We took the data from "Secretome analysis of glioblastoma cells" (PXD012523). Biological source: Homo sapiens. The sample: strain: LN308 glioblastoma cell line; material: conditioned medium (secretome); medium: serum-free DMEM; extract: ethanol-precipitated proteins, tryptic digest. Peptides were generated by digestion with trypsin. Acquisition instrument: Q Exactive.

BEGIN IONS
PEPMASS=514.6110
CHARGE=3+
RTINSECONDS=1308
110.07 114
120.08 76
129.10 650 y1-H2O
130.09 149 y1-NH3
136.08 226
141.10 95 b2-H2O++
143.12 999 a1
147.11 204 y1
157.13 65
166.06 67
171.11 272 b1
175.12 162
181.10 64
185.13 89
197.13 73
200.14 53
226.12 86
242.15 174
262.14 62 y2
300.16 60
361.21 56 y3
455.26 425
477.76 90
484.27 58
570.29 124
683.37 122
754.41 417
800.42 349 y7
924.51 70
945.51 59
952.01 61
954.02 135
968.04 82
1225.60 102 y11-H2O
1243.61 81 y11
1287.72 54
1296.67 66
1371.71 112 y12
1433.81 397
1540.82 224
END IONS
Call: [Carbamidomethyl]-LKEDKAPQVDVDK (fairly high)
Mods: carbamidomethylation on the N-terminus | Theoretical neutral mass: 1540.8097 Da | Intensity explained: 46% | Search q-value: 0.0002 | Source protein: Glycine--tRNA ligase (GARS1, P41250) | Residues: 81-93 | Species: Homo sapiens | Precursor neutral mass: 1540.811 Da | Residues the ladder does not order: E3-A6, P7-D10